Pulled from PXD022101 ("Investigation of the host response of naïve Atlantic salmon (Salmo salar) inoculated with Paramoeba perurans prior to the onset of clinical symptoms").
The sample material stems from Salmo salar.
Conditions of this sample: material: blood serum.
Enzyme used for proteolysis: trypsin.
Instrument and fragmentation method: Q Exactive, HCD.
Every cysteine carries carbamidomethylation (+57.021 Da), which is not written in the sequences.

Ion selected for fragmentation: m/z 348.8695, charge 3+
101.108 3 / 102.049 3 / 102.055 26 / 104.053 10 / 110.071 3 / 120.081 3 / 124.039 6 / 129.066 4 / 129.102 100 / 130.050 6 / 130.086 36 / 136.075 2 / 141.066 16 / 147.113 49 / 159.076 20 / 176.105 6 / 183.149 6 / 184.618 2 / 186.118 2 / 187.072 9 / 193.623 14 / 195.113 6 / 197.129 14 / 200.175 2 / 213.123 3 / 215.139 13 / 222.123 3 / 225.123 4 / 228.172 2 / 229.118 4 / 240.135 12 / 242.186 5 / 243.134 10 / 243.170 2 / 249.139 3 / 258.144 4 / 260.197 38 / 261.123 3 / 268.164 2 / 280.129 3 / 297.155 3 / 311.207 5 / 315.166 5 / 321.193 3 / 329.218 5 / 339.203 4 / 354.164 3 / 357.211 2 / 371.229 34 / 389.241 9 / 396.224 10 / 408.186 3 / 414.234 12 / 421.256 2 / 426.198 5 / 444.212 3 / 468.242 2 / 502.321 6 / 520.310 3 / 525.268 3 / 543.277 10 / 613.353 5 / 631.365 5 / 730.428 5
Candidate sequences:
  GEKVEIELK, probability 0.99
Modified residues: none; Theoretical neutral mass: 1043.5863 Da; Intensity explained: 75%; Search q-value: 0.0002; From protein: Complement C4 (LOC106573398, A0ABM3EVL7); Organism: Salmo salar; Observed mass: 1043.587 Da
Fragment annotation: 101.108 -> imm. K | 102.055 -> imm. E | 129.102 -> y1-H2O | 130.086 -> y1-NH3 | 147.113 -> y1 | 159.076 -> a2 | 186.118 -> y3-H2O²⁺ | 187.072 -> b2 | 200.175 -> internal-KV-CO | 215.139 -> internal-EI-CO | 225.123 -> internal-EI-H2O | 228.172 -> internal-KV | 229.118 -> internal-VE | 240.135 -> internal-EK-H2O | 242.186 -> y2-H2O | 243.134 -> internal-EI | 243.170 -> y2-NH3 | 258.144 -> internal-EK | 260.197 -> y2 | 297.155 -> b3-H2O | 315.166 -> b3 | 357.211 -> y6-NH3²⁺ | 371.229 -> y3-H2O | 389.241 -> y3 | 396.224 -> b4-H2O | 414.234 -> b4 | 421.256 -> y7-NH3²⁺ | 502.321 -> y4 | 525.268 -> b5-H2O | 543.277 -> b5 | 613.353 -> y5-H2O | 631.365 -> y5 | 730.428 -> y6